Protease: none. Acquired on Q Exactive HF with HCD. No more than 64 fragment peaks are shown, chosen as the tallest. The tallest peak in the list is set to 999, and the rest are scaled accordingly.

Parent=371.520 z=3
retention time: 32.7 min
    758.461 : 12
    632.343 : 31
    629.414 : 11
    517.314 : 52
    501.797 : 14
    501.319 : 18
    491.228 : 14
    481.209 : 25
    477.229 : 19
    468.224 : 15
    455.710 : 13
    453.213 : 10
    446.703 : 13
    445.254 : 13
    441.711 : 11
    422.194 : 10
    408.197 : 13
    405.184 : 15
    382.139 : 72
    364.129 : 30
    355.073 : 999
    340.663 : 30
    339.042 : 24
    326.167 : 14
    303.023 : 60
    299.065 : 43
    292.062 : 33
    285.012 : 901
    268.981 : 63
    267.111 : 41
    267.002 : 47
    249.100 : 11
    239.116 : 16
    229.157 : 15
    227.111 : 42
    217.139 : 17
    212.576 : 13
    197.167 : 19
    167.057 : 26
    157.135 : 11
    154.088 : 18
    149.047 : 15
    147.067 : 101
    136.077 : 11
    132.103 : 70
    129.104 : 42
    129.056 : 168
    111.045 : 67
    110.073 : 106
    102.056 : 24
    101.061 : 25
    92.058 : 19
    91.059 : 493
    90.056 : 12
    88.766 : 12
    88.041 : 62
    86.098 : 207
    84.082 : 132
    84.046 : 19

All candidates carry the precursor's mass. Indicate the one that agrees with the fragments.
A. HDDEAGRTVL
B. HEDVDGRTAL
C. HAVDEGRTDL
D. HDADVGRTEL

Select B (HEDVDGRTAL). Matched b and y ions stand at 2 for A, 9 for B, 2 for C and 2 for D.

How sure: very strong
Identified fragments: [(86.098, "immonium L/I"), (110.073, "immonium H"), (382.139, "b3"), (132.103, "y1"), (88.041, "immonium D"), (517.314, "y5"), (267.111, "b2"), (632.343, "y6"), (364.129, "b3-H2O"), (481.209, "b4"), (102.056, "immonium E"), (84.046, "immonium E-H2O"), (239.116, "a2"), (405.184, "b7²⁺"), (491.228, "b9²⁺"), (455.710, "b8²⁺"), (446.703, "b8-H2O²⁺"), (249.100, "b2-H2O"), (453.213, "a4")]